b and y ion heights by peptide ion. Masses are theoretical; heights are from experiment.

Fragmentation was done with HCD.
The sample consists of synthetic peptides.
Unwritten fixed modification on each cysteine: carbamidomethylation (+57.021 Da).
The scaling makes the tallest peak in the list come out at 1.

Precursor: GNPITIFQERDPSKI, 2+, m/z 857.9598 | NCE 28
172.072	0.089 b2
260.197	0.141 y2
269.124	0.184 b3
382.208	0.157 b4
444.282	0.415 y4
483.256	0.136 b5
596.340	0.074 b6
667.359	0.145 y11 2+
715.410	0.135 y6
772.428	1.000 y13 2+
792.412	0.079 b14 2+
844.452	0.140 y7
972.511	0.196 y8
1119.579	0.429 y9
1232.663	0.287 y10
1271.638	0.455 b11
1333.711	0.553 y11

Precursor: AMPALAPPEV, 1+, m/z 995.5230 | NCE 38
118.086	0.005 y1
203.085	0.031 b2
247.129	0.037 y2
300.138	0.062 b3
344.182	0.641 y3
371.175	0.048 b4
441.234	1.000 y4
484.259	0.021 b5
555.296	0.009 b6

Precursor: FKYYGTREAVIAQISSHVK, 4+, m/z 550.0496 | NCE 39
147.113	0.560 y1
235.640	0.016 y4 2+
246.181	0.169 y2
276.171	0.344 b2
279.156	0.066 y5 2+
335.698	0.026 y6 2+
383.240	0.207 y3
435.246	0.022 y8 2+
439.234	0.175 b3
470.272	0.243 y4
523.259	0.096 b8 2+
557.304	1.000 y5
558.777	0.479 b9 2+
608.311	0.685 b10 2+
664.854	0.156 b11 2+
670.388	0.473 y6
700.372	0.086 b12 2+
719.412	0.017 y13 2+
764.401	0.037 b13 2+
798.447	0.161 y7
869.484	0.107 y8
879.979	0.020 y16 2+
961.510	0.058 y17 2+
982.568	0.022 y9
1025.558	0.062 y18 2+
1045.510	0.019 b8
1116.547	0.107 b9
1215.616	0.164 b10
1328.700	0.016 b11
1399.737	0.036 b12

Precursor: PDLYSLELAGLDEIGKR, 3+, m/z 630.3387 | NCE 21
213.087	0.532 b2
326.171	0.402 b3
360.235	0.444 y3
415.740	0.048 y7 2+
444.251	0.083 y8 2+
479.769	0.052 y9 2+
489.234	0.135 b4
536.311	0.063 y10 2+
600.833	0.184 y11 2+
657.375	0.134 y12 2+
700.891	0.609 y13 2+
717.389	0.161 y6
782.422	0.951 y14 2+
818.393	0.139 b7
838.965	1.000 y15 2+
887.495	0.174 y8
896.478	0.513 y16 2+
931.477	0.069 b8

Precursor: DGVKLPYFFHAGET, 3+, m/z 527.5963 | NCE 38
120.066	0.818 y1
173.056	0.100 b2
249.108	0.015 y2
272.124	0.138 b3
305.682	0.176 b6 2+
377.167	0.028 y4
400.219	0.262 b4
404.685	0.011 y7 2+
513.303	1.000 b5
514.226	0.325 y5
602.811	0.036 b10 2+
610.356	0.270 b6
638.330	0.036 b11 2+
661.294	0.234 y6
666.840	0.034 b12 2+
773.419	0.196 b7
808.362	0.160 y7
920.488	0.045 b8
971.426	0.032 y8
1067.556	0.116 b9
1181.563	0.013 y10

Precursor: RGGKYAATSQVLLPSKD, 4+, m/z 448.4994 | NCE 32
134.045	0.043 y1
223.616	0.156 y4 2+
262.140	0.279 y2
271.151	0.014 b3
280.158	0.019 y5 2+
349.172	0.172 y3
352.696	0.015 b7 2+
399.246	0.024 b4
403.219	0.043 b8 2+
446.225	1.000 y4
446.735	0.083 b9 2+
510.765	0.440 b10 2+
544.303	0.014 y10 2+
559.309	0.268 y5
560.299	0.321 b11 2+
562.310	0.036 b5
615.340	0.121 y12 2+
616.841	0.043 b12 2+
633.347	0.050 b6
672.393	0.059 y6
673.383	0.017 b13 2+
704.384	0.057 b7
805.432	0.022 b8
892.464	0.017 b9
1020.522	0.040 b10
1119.591	0.013 b11

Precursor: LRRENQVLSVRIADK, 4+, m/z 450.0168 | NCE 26
147.113	0.153 y1
213.650	0.006 b3 2+
223.634	0.003 y4 2+
262.140	0.010 y2
278.172	0.016 b4 2+
299.507	0.004 b7 3+
333.177	0.007 y3
335.193	0.020 b5 2+
351.219	0.003 y6 2+
366.212	0.006 b9 3+
394.735	0.012 y7 2+
399.222	0.040 b6 2+
446.261	0.072 y4
448.757	0.043 b7 2+
451.269	0.101 b11 3+
451.277	0.101 y8 2+
488.963	0.013 b12 3+
500.811	0.021 y9 2+
505.299	0.018 b8 2+
509.958	0.007 y13 3+
512.642	0.068 b13 3+
548.815	0.035 b9 2+
550.985	1.000 b14 3+
564.840	0.005 y10 2+
598.349	0.006 b10 2+
788.462	0.004 y7

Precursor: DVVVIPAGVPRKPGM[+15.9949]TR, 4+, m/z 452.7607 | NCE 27
175.119	0.010 y1
215.103	0.222 b2
314.171	0.075 b3
320.180	0.002 y8 3+
395.889	0.006 y11 3+
413.239	0.022 b4
428.240	1.000 y12 3+
465.934	0.174 y13 3+
479.766	0.051 y8 2+
498.957	0.002 y14 3+
526.324	0.029 b5
529.300	0.003 y9 2+
531.980	0.003 y15 3+
557.811	0.114 y10 2+
593.330	0.132 y11 2+
641.856	0.932 y12 2+
698.398	0.122 y13 2+
747.932	0.016 y14 2+

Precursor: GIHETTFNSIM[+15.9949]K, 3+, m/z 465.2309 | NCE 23
147.113	0.101 y1
171.113	0.018 b2
219.111	0.007 b4 2+
247.636	0.060 y4 2+
269.635	0.018 b5 2+
294.148	0.207 y2
304.657	0.167 y5 2+
308.172	0.038 b3
320.158	0.144 b6 2+
378.191	0.261 y6 2+
393.693	0.136 b7 2+
407.232	0.246 y3
428.715	0.035 y7 2+
437.214	0.061 b4
450.714	0.103 b8 2+
494.264	0.651 y4
538.262	0.115 b5
608.307	1.000 y5
612.290	0.028 y10 2+
624.290	0.008 b11 2+
639.310	0.488 b6
755.376	0.160 y6
786.378	0.113 b7
900.421	0.028 b8
987.453	0.011 b9

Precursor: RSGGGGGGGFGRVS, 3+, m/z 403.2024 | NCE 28
106.050	0.047 y1
205.118	0.023 y2
208.106	0.011 b5 2+
236.617	0.106 b6 2+
265.128	0.240 b7 2+
283.158	0.199 y5 2+
293.638	0.106 b8 2+
301.162	0.006 b3
311.669	0.030 y6 2+
322.149	0.021 b9 2+
340.180	0.019 y7 2+
358.183	0.031 b4
361.219	0.020 y3
397.201	0.125 y9 2+
415.205	0.141 b5
418.241	1.000 y4
454.223	0.007 y11 2+
472.226	0.260 b6
502.244	0.072 b12 2+
526.249	0.007 y13 2+
529.248	0.248 b7
565.309	0.278 y5
586.269	0.157 b8
622.331	0.188 y6
643.291	0.401 b9
679.352	0.084 y7
736.374	0.020 y8
793.395	0.005 y9

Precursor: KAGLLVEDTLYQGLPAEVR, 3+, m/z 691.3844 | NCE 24
175.119	0.059 y1
200.139	0.078 b2
274.187	0.060 y2
286.164	0.164 y5 2+
370.245	0.025 b4
435.246	0.048 y8 2+
464.261	0.047 b9 2+
474.267	0.018 y4
483.329	0.041 b5
516.777	0.055 y9 2+
520.803	0.026 b10 2+
571.320	1.000 y5
573.319	0.023 y10 2+
582.397	0.054 b6
602.335	0.034 b11 2+
666.364	0.020 b12 2+
684.404	0.060 y6
694.875	0.143 b13 2+
711.440	0.019 b7
741.425	0.521 y7
745.878	0.058 y13 2+
826.467	0.020 b8
869.484	0.251 y8
899.983	0.022 b17 2+
927.515	0.106 b9
1032.547	0.134 y9
1040.599	0.303 b10
1203.662	0.121 b11
1388.742	0.049 b13
1501.826	0.033 b14

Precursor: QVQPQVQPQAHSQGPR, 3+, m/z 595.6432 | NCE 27
175.119	0.001 y1
228.134	0.133 b2
272.172	0.004 y2
329.193	0.012 y3
341.175	0.014 y6 2+
356.193	0.109 b3
376.694	0.007 y7 2+
440.723	0.003 y8 2+
453.246	0.072 b4
457.252	0.009 y4
489.249	0.230 y9 2+
544.284	0.088 y5
553.279	0.050 y10 2+
581.304	0.013 b5
602.813	0.075 y11 2+
621.323	0.002 b11 2+
666.842	0.041 y12 2+
680.373	0.009 b6
681.343	0.033 y6
715.368	1.000 y13 2+
752.380	0.029 y7
779.398	0.061 y14 2+
808.431	0.006 b7
828.932	0.010 y15 2+
880.438	0.008 y8
977.491	0.155 y9
1105.550	0.023 y10
1204.618	0.016 y11
1332.677	0.002 y12

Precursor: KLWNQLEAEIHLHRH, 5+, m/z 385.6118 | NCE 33
156.077	1.000 y1
214.636	0.008 b3 2+
225.122	0.029 y3 2+
242.186	0.049 b2
271.493	0.007 y6 3+
271.658	0.012 b4 2+
281.664	0.089 y4 2+
312.178	0.092 y2
335.687	0.006 b5 2+
338.186	0.019 y8 3+
350.194	0.200 y5 2+
381.200	0.009 y9 3+
406.736	0.094 y6 2+
428.266	0.032 b3
449.237	0.126 y3
471.257	0.154 y7 2+
506.775	0.072 y8 2+
538.291	0.006 b13 3+
542.309	0.014 b4
562.321	0.144 y4
571.297	0.028 y9 2+
613.332	0.005 b10 2+
670.367	0.012 b5
699.380	0.039 y5
812.464	0.007 y6